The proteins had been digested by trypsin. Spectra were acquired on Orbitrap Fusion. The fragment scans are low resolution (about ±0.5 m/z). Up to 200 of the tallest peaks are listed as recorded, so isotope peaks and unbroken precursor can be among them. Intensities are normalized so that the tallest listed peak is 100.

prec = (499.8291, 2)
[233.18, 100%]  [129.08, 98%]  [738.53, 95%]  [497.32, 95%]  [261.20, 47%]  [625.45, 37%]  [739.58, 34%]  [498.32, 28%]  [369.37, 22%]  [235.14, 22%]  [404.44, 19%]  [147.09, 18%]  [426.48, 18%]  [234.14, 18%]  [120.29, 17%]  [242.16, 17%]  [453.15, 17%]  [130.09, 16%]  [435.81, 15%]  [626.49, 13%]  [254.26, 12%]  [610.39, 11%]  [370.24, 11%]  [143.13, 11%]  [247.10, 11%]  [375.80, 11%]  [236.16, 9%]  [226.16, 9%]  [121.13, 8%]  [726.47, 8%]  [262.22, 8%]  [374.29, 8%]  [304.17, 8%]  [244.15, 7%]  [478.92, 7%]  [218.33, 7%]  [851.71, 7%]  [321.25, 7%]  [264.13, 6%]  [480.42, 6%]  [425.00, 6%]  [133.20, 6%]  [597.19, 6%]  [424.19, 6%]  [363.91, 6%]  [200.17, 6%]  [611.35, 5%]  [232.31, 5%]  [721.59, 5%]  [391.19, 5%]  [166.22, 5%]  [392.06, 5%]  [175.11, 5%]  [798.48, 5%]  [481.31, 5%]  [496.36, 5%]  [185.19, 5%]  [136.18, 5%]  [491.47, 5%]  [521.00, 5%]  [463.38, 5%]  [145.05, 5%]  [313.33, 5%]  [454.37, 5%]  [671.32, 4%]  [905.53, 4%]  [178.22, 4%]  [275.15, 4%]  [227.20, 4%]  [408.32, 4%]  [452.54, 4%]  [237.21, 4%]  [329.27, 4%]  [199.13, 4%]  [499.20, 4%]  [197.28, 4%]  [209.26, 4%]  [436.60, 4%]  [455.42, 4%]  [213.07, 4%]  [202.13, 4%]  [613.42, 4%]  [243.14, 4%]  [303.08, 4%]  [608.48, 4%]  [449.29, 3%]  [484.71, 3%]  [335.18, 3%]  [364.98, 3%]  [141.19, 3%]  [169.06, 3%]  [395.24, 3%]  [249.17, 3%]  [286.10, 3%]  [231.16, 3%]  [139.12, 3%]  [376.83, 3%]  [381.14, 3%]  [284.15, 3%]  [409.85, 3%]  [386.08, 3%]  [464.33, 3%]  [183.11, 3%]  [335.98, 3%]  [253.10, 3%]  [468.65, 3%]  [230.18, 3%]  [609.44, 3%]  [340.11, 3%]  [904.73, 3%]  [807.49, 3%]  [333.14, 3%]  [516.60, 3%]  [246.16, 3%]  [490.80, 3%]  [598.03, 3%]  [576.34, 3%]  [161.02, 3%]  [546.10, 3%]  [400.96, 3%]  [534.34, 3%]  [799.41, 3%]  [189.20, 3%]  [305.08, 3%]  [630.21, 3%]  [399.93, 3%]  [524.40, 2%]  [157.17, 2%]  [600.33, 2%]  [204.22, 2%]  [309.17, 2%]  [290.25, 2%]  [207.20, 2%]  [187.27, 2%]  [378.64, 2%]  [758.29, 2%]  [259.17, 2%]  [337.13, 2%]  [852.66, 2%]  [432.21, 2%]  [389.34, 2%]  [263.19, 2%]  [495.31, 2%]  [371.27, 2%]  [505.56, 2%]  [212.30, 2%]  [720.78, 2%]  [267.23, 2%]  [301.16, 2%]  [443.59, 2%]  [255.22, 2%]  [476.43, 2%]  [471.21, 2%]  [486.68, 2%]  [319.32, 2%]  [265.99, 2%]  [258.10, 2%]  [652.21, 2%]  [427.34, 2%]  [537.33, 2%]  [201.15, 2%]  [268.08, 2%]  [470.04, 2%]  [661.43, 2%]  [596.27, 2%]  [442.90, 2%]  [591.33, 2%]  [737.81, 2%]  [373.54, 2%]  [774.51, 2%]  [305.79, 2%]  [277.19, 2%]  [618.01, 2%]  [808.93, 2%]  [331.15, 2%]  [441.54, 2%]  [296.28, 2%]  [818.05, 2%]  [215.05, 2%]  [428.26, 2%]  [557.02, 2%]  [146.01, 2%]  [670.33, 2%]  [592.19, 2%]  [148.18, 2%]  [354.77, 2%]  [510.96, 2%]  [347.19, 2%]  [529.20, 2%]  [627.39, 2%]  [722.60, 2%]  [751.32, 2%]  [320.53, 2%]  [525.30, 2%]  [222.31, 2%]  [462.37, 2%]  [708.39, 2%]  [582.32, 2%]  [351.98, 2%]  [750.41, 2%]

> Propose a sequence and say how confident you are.
FILKPRPK (0.99)

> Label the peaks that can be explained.
y1-H2O: 129.08
y1: 147.09
y2-H2O: 226.16
a2: 233.18
y2: 244.15
b2: 261.20
b3: 374.29
y7++: 426.48
y4: 497.32
y4 isotope: 498.32
y5: 625.45
y5 isotope: 626.49
y6: 738.53
y6 isotope: 739.58